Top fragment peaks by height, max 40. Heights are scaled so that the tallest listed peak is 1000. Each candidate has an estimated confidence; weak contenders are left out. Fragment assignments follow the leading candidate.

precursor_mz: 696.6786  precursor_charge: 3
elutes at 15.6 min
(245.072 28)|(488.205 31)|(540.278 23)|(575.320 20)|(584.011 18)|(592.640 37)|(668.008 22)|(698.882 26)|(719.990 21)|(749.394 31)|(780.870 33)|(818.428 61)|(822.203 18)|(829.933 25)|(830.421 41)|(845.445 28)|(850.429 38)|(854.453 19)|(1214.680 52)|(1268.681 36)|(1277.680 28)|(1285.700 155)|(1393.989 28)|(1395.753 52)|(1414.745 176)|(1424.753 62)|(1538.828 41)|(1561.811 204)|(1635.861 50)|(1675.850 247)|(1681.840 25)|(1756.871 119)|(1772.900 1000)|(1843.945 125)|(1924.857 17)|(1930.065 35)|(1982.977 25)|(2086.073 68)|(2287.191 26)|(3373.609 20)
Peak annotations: 245.072: b2 | 1268.681: y11-NH3 | 1285.700: y11 | 1414.745: y12 | 1561.811: y13 | 1675.850: y14 | 1772.900: y15 | 1843.945: y16
Candidate peptides: {"DEAPNFEANTTIGRIRFH": "90%"}
Modified residues: none | Elemental formula: C91H138N28O29 | Theoretical neutral mass: 2087.0185 Da | Bonds covered: 6 of 17 | Protein: Peroxiredoxin-6 (Prdx6, O08709) | Organism: Mus musculus | Measured neutral mass: 2087.014 Da | Stretches of unproven order: D1-E2, A8-H18

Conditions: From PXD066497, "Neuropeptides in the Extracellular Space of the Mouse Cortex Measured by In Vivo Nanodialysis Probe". The sample is from Mus musculus. The workflow contained no protease digestion step. Instrument = timsTOF Pro.